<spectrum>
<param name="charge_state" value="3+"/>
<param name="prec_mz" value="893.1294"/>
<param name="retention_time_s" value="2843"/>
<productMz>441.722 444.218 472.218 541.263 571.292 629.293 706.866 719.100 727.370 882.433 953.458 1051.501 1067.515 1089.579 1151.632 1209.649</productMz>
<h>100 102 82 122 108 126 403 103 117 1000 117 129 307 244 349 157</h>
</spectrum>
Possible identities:
- M[Oxidation]NPLVSLLHLYDVVNAPGVTADVSH: fair
- MNP[Oxidation]LVSLLHLYDVVNAPGVTADVSH: speculative
The doubt is over which residue is modified.
Ions assigned under the best match: y9 2+ at 441.72; b4 at 472.22; internal PGVTAD at 541.26; b5 at 571.29; y6 at 629.29; b12 2+ at 706.87; y9 at 882.43; y10 at 953.46; y11 at 1067.52

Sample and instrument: organism=Arabidopsis thaliana. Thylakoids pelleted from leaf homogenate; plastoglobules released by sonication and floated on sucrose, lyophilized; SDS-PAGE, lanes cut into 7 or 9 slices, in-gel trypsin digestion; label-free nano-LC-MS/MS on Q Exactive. Experimental condition: strain: Col-0; time: 2.5 weeks growth; medium: soil, 16 hour photoperiod. Peptides were produced with trypsin as the protease. Data acquired on Q Exactive.